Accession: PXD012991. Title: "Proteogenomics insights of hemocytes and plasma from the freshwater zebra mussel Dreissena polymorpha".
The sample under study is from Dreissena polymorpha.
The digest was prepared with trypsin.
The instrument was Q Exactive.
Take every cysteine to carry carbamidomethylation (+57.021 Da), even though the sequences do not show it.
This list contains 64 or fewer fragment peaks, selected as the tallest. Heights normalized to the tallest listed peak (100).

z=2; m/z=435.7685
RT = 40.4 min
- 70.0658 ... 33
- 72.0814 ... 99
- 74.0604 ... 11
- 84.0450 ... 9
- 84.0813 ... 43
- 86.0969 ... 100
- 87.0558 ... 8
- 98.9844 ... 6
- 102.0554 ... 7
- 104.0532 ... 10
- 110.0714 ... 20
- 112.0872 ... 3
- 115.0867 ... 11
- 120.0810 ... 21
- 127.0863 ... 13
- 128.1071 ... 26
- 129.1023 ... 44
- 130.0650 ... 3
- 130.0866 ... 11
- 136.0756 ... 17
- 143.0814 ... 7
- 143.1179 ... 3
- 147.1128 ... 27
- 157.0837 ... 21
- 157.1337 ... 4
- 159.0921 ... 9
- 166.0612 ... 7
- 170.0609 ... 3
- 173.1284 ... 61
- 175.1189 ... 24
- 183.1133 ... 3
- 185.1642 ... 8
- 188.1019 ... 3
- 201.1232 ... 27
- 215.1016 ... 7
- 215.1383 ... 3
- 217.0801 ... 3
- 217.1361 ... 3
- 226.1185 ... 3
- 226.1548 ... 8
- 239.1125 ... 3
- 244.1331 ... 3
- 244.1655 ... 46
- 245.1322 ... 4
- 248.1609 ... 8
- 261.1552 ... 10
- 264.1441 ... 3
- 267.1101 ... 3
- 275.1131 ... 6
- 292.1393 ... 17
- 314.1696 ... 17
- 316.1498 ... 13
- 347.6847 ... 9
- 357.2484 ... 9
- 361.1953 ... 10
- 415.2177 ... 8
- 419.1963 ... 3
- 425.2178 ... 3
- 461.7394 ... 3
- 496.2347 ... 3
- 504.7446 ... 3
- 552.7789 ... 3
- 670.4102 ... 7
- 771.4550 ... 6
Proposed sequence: VTDVVLPK
Reliability: secure, 99%
Modifications: none
Elemental formula: C40H71N9O12
Monoisotopic mass: 869.5222 Da
Error: +0.3 ppm
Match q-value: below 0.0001
Taxon: Dreissena polymorpha
Order not fixed by the main ion series: none
Annotated peaks: immonium L/I 86.0969 | immonium V 72.0814 | a2 173.1284 | y2 244.1655 | y1-H2O 129.1023 | immonium K-NH3 84.0813 | immonium P 70.0658 | b2 201.1232 | y1 147.1128 | int(DVV) 314.1696 | b3 316.1498 | y1-NH3 130.0866 | immonium T 74.0604 | y3 357.2484 | y2-H2O 226.1548 | b4 415.2177 | y6 670.4102 | int(DV) 215.1016 | y7 771.4550 | int(TD) 217.0801 | b2-H2O 183.1133